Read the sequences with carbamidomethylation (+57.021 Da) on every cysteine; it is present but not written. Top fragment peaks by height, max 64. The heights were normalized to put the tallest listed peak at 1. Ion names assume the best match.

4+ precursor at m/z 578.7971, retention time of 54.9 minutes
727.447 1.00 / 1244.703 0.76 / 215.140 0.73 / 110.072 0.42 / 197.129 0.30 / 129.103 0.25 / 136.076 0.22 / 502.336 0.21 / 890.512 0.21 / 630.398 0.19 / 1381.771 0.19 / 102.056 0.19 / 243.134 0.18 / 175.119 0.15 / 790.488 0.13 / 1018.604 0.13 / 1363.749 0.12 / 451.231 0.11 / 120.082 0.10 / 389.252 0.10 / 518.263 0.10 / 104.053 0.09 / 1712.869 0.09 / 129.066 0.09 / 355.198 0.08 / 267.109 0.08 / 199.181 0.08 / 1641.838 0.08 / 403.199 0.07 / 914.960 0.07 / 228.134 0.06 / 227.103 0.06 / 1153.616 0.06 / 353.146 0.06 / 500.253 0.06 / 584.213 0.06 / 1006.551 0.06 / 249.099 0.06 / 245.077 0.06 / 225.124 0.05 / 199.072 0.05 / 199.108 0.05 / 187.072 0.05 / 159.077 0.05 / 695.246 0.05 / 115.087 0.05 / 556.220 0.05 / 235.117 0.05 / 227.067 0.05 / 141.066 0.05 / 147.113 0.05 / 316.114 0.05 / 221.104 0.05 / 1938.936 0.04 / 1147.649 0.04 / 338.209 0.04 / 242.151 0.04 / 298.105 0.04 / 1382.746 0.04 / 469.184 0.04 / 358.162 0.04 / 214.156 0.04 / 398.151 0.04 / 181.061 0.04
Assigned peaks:
* 175.119 = y(1) +R
* 389.252 = y(3) +TI
* 502.336 = y(4) +L
* 630.398 = y(5) +Q
* 727.447 = y(6) +P
* 890.512 = y(7) +Y
* 1018.604 = y(8) +K
* 1147.649 = y(9) +E
* 1244.703 = y(10) +P
* 1381.771 = y(11) +H
* 1641.838 = y(13) +ME
* 1712.869 = y(14) +A
* 518.263 = y(17)^4 +LED
* 243.134 = b(2) +EL
* 1363.749 = y(11)-H2O
* 1938.936 = y(16)-H2O
* 225.124 = b(2)-H2O
* 338.209 = b(3)-H2O
* 102.056 = a(1)
* 215.140 = a(2)
* 159.077 = DA-CO internal
* 187.072 = DA internal
* 199.108 = PE-CO internal
* 214.156 = QL-CO internal
* 227.067 = ED-H2O internal
* 227.103 = PE internal
* 235.117 = HP internal
* 242.151 = QL internal
* 245.077 = ED internal
* 249.099 = EH-H2O internal
* 267.109 = EH internal
* 298.105 = EDA-H2O internal
* 316.114 = EDA internal
* 355.198 = PEK internal
* 358.162 = LED internal
* 398.151 = MEH internal
* 469.184 = AMEH internal
* 104.053 = imm M
* 110.072 = imm H
* 136.076 = imm Y
Best hit: ELLEDAMEHPEKYPQLTIR - 99%
PTMs: none
Formula: C102H162N26O33S
Monoisotopic mass: 2311.1518 Da
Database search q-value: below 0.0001
Observed mass: 2311.159 Da
Stretches of unproven order: E1-L2, L3-D5, M7-E8, T17-I18

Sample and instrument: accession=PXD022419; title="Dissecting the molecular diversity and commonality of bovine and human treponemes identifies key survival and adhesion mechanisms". Recorded for this sample: material: cell pellet. Peptides were produced with trypsin as the protease. Measurements were performed with Q Exactive as the instrument.